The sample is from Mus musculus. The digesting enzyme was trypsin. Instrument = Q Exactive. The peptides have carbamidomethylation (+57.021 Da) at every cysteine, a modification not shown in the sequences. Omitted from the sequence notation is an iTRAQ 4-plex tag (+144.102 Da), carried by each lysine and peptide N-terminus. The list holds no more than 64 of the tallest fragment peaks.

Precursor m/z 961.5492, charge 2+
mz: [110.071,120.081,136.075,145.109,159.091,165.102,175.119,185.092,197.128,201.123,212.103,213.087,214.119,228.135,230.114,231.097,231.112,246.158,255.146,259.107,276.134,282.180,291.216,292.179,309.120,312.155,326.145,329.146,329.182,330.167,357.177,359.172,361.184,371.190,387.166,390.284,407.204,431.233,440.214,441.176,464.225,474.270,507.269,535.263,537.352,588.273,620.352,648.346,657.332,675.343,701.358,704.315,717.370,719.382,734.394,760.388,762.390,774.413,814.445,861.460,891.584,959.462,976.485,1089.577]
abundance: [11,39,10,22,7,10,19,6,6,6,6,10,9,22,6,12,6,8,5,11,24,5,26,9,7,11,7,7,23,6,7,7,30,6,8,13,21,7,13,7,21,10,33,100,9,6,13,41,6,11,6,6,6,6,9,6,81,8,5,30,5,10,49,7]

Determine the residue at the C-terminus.
It is lysine (K).

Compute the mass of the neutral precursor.
The expression (m/z − 1.00728) × 2 evaluates to 1921.084 Da.

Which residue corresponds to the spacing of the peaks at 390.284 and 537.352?
The gap is 147.068, which matches phenylalanine (F), residue mass 147.068.

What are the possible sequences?
1. TDLSNVQELLQFVK - very high

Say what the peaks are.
{"immonium F": 120.081, "whole tag": 145.109, "b1": 246.158, "y1": 291.216, "b2": 361.184, "y2": 390.284, "b3": 474.270, "y3": 537.352, "b5-H2O": 657.332, "b5": 675.343, "b6": 774.413, "y6": 891.584}